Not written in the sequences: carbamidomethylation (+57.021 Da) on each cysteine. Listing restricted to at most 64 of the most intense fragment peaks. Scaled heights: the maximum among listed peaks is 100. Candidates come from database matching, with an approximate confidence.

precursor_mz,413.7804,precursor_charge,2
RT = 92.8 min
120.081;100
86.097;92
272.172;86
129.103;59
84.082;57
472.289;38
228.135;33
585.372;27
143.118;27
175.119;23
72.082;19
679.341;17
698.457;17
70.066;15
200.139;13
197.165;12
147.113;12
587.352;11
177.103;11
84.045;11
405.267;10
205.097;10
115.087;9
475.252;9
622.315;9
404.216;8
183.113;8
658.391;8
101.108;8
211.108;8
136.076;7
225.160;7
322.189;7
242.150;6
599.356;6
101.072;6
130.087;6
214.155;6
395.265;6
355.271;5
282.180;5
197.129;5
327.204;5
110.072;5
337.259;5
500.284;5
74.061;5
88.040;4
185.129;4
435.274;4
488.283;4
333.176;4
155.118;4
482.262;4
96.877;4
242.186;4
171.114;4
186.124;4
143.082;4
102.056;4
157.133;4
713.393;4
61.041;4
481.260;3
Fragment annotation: 175.119 is y(1) +R, 472.289 is y(4) +PSL, 585.372 is y(5) +L, 698.457 is y(6) +L, 242.186 is b(2) +KL, 355.271 is b(3) +L, 228.135 is y(4)-NH3 2+, 225.160 is b(2)-NH3, 337.259 is b(3)-H2O, 101.108 is a(1), 405.267 is precursor-NH3 2+, 70.066 is imm P, 84.082 is imm K-NH3, 86.097 is imm L/I
Candidates:
  KLLPSLR (0.98)
PTMs: none; Monoisotopic mass: 825.5436 Da; Mass error: +3.2 ppm; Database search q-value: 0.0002; Order not fixed by the main ion series: P4-L6

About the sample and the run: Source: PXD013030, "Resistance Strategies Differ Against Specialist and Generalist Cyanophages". Digestion of the proteins employed trypsin. MS2 spectra: HCD, acquired on Q Exactive.